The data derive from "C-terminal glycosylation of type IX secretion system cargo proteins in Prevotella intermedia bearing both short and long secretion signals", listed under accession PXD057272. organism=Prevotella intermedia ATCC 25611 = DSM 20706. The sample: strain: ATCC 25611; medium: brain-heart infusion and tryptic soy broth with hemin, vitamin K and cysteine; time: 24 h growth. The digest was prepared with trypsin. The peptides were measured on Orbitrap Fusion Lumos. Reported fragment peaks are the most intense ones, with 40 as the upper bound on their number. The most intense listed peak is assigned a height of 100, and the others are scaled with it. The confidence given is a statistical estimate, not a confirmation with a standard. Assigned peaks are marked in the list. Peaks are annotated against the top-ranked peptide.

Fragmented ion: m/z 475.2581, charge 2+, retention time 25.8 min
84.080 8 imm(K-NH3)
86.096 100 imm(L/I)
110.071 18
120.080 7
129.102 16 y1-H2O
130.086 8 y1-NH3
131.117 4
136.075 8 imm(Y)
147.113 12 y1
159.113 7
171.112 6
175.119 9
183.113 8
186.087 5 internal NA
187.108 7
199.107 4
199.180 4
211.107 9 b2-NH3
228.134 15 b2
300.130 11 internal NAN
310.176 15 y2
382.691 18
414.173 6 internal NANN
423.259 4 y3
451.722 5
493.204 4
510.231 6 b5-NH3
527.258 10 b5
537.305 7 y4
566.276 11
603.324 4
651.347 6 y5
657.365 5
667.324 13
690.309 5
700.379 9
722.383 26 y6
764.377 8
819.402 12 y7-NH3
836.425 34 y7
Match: INANNLYK, probability 0.99
PTMs: none
Calculated mass: 948.5029 Da
Error: -1.3 ppm
Explained intensity: 67%
Cleavages seen: 7 of 7
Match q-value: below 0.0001
Neutral mass: 948.502 Da
Order not shown by the fragments: none